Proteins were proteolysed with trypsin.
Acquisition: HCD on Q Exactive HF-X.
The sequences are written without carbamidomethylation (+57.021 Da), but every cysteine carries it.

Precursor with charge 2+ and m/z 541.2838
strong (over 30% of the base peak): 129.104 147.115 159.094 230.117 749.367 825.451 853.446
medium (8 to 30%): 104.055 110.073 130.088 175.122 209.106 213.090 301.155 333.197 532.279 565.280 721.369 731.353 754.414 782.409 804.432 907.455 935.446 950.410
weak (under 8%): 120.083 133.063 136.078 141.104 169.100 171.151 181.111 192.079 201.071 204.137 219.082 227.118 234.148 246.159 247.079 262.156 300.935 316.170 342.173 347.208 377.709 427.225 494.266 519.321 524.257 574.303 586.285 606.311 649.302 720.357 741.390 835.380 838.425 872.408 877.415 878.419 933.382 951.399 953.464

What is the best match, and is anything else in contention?
SRYTGPSWK
Estimated confidence: confident
Not ruled out: nothing close

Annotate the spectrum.
159.094  imm W
749.367  b7
147.115  y1
129.104  y1-H2O
130.088  y1-NH3
907.455  a8
935.446  b8
565.280  b5
333.197  y2
532.279  precursor-H2O(2+)
721.369  a7
731.353  b7-H2O
227.118  b2-NH3
136.078  imm Y
838.425  y7
316.170  y2-NH3
574.303  y5

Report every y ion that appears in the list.
y1, y2, y5 and y7.

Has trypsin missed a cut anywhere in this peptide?
The number of missed sites is 1: after R2.

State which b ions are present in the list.
b5, b7 and b8.